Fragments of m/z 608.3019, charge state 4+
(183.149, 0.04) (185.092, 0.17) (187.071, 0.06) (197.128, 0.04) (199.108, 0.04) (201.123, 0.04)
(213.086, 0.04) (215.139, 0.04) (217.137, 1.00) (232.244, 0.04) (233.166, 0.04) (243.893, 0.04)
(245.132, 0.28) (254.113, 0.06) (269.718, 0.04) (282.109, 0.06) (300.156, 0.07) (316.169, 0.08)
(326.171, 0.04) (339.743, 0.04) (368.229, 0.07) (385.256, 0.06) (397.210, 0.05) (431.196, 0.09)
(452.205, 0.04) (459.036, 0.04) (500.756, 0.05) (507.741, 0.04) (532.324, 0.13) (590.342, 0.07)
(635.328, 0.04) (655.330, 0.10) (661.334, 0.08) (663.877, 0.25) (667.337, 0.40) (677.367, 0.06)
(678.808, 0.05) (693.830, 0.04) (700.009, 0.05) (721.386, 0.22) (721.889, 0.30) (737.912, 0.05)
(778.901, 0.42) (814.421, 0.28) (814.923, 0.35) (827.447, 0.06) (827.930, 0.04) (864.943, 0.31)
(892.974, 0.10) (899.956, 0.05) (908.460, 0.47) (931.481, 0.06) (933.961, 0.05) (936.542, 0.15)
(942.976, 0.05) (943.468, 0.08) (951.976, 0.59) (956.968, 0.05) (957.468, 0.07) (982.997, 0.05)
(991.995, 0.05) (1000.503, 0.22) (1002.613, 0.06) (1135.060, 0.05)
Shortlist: {"MLADPSSTADDFSRPGHIFPLR": 0.99}
PTMs: none | Calculated mass: 2429.1798 Da | Cleavages seen: 14 of 21 | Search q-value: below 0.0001 | Observed mass: 2429.178 Da | Residues whose order the peaks leave open: M1-L2, S13-R14, P15-I18, P20-R22
Annotation: int PS 185.092, int AD 187.071, int DP 213.086, a2 217.137, b2 245.132, int LAD 300.156, b3 316.169, y3-NH3 368.229, y3 385.256, int LADP 397.210, b4 431.196, y4 532.324, y10 2+ 590.342, y11 2+ 663.877, y18 3+ 667.337, y12 2+ 721.386, y12 2+ isotope 721.889, y13 2+ 778.901, y14 2+ 814.421, y14 2+ isotope 814.923, y15 2+ 864.943, y16-NH3 2+ 899.956, y16 2+ 908.460, y8 936.542, y17-H2O 2+ 942.976, y17-NH3 2+ 943.468, y17 2+ 951.976, y18-NH3 2+ 991.995, y18 2+ 1000.503

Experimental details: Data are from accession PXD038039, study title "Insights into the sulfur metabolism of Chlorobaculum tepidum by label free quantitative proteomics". Organism of origin: Chlorobaculum tepidum TLS. Conditions of this sample: material: whole cell lysate; time: 40 hours post incubation. Digestion protease: trypsin. Fragmentation: HCD.